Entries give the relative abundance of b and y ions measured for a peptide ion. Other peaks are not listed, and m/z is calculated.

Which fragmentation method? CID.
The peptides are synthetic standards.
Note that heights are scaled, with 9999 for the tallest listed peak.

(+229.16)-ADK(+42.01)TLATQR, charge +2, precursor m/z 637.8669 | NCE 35
301.207 <1100> b1,
303.178 <300> y2,
344.197 <600> b4²⁺,
400.739 <200> b5²⁺,
404.225 <500> y3,
416.234 <7997> b2,
436.258 <200> b6²⁺,
475.262 <900> y4,
486.782 <600> b7²⁺,
586.340 <1500> b3,
588.346 <1000> y5,
687.387 <3100> b4,
689.394 <1500> y6,
800.472 <3798> b5,
859.500 <9999> y7,
871.509 <4699> b6,
972.556 <1500> b7,
974.527 <2400> y8,
1100.615 <1500> b8

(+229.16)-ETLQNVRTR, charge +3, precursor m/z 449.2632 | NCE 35
175.119 <2344> y1,
216.638 <312> y3²⁺,
266.172 <1250> y4²⁺,
276.167 <3437> y2,
323.193 <781> y5²⁺,
359.213 <2344> b1,
387.222 <937> y6²⁺,
432.268 <2187> y3,
460.260 <8749> b2,
494.288 <6562> y8²⁺,
531.336 <625> y4,
535.811 <4375> b7²⁺,
573.345 <9999> b3,
586.335 <5000> b8²⁺,
645.379 <937> y5,
701.403 <2656> b4,
773.438 <312> y6,
815.446 <1875> b5,
914.514 <312> b6

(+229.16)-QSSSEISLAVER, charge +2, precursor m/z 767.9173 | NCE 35
304.162 <400> y2,
358.229 <3701> b1,
403.230 <400> y3,
445.261 <1600> b2,
474.267 <1200> y4,
502.275 <300> y9²⁺,
532.293 <1400> b3,
545.791 <200> y10²⁺,
587.351 <1100> y5,
589.307 <200> y11²⁺,
619.325 <1500> b4,
674.383 <2500> y6,
748.367 <6000> b5,
787.467 <4699> y7,
861.452 <3401> b6,
916.510 <1300> y8,
948.484 <2800> b7,
1003.542 <2400> y9,
1061.568 <2099> b8,
1090.574 <3798> y10,
1132.605 <4399> b9,
1177.606 <9999> y11,
1231.673 <2600> b10,
1360.716 <4899> b11

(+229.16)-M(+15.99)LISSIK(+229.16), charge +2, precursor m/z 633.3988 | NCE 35
376.276 <6498> y1,
377.206 <4399> b1,
489.360 <2199> y2,
490.290 <3200> b2,
576.392 <3000> y3,
603.374 <6401> b3,
663.424 <9999> y4,
690.406 <1400> b4,
776.508 <6000> y5,
777.438 <2300> b5,
889.592 <6201> y6,
890.522 <3100> b6

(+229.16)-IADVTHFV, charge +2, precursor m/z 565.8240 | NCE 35
265.155 <500> y2,
402.214 <900> y3,
433.750 <9999> b6²⁺,
503.261 <200> y4,
507.285 <8197> b7²⁺,
529.318 <2400> b3,
602.330 <1200> y5,
628.387 <600> b4,
729.434 <3401> b5,
866.493 <1200> b6

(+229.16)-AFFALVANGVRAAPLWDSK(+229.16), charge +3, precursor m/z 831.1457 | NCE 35
301.207 <500> b1,
376.276 <500> y1,
448.276 <700> b2,
463.308 <4899> y2,
487.779 <300> y6²⁺,
578.335 <600> y3,
595.344 <700> b3,
636.867 <100> y9²⁺,
666.381 <1000> b4,
686.401 <200> y10²⁺,
688.406 <1100> b11²⁺,
714.912 <400> y11²⁺,
723.925 <300> b12²⁺,
759.443 <1300> b13²⁺,
764.414 <700> y4,
771.933 <500> y12²⁺,
779.465 <1700> b5,
807.452 <2600> y13²⁺,
856.986 <900> y14²⁺,
864.512 <600> b15²⁺,
877.498 <200> y5,
878.534 <1100> b6,
913.528 <1000> y15²⁺,
949.047 <400> y16²⁺,
949.571 <1400> b7,
957.551 <500> b16²⁺,
974.551 <1800> y6,
1015.065 <9999> b17²⁺,
1022.581 <1700> y17²⁺,
1045.588 <500> y7,
1058.581 <400> b18²⁺,
1063.614 <300> b8,
1096.115 <2600> y18²⁺,
1116.625 <500> y8,
1120.635 <200> b9,
1219.704 <200> b10,
1517.879 <500> b13,
1614.932 <100> b14

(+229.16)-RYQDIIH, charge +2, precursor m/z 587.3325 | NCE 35
269.161 <755> y2,
382.245 <1698> y3,
386.271 <377> b1,
396.714 <5473> b4²⁺,
453.256 <3020> b5²⁺,
497.272 <377> y4,
509.798 <9057> b6²⁺,
549.335 <377> b2,
677.393 <377> b3,
788.394 <377> y6,
792.420 <5283> b4,
905.504 <2641> b5,
1018.588 <9999> b6

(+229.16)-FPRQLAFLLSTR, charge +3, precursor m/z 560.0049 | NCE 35
175.119 <1300> y1,
276.167 <300> y2,
295.187 <400> y5²⁺,
315.700 <4399> b3²⁺,
363.199 <1899> y3,
368.721 <200> y6²⁺,
377.239 <3401> b1,
379.729 <1300> b4²⁺,
436.271 <900> b5²⁺,
471.790 <2099> b6²⁺,
474.291 <400> b2,
476.283 <4399> y4,
524.811 <500> y9²⁺,
545.324 <5898> b7²⁺,
589.367 <3701> y5,
601.866 <9999> b8²⁺,
602.862 <1000> y10²⁺,
630.393 <600> b3,
651.388 <4599> y11²⁺,
658.408 <5800> b9²⁺,
701.924 <2800> b10²⁺,
736.435 <5097> y6,
752.448 <3000> b11²⁺,
758.451 <100> b4,
807.472 <3100> y7,
920.556 <1200> y8,
942.572 <100> b6,
1048.615 <1700> y9,
1089.641 <300> b7,
1202.725 <400> b8,
1204.716 <100> y10

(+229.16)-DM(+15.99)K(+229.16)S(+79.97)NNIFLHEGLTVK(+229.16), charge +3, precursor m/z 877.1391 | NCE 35
345.197 <1500> b1,
376.276 <4499> y1,
425.249 <200> b3²⁺,
475.344 <2400> y2,
492.233 <200> b2,
506.803 <2700> y7²⁺,
563.345 <700> y8²⁺,
565.770 <200> b5²⁺,
576.392 <5000> y3,
622.791 <500> b6²⁺,
636.879 <800> y9²⁺,
679.333 <1300> b7²⁺,
689.476 <2400> y4,
693.421 <800> y10²⁺,
746.497 <9999> y5,
750.443 <1100> y11²⁺,
752.867 <1800> b8²⁺,
807.464 <2099> y12²⁺,
809.409 <3798> b9²⁺,
849.490 <5200> b3,
877.939 <200> b10²⁺,
890.963 <500> y13²⁺,
942.460 <3701> b11²⁺,
970.971 <600> b12²⁺,
1012.599 <5497> y7,
1016.489 <400> b4,
1027.513 <2300> b13²⁺,
1069.592 <2600> y14²⁺,
1078.037 <500> b14²⁺,
1125.683 <1999> y8,
1127.571 <1200> b15²⁺,
1130.532 <200> b5,
1143.110 <1800> y15²⁺,
1244.575 <400> b6,
1272.751 <2199> y9,
1357.659 <400> b7,
1385.835 <300> y10,
1499.878 <200> y11,
1504.727 <200> b8,
1613.921 <200> y12,
1617.811 <300> b9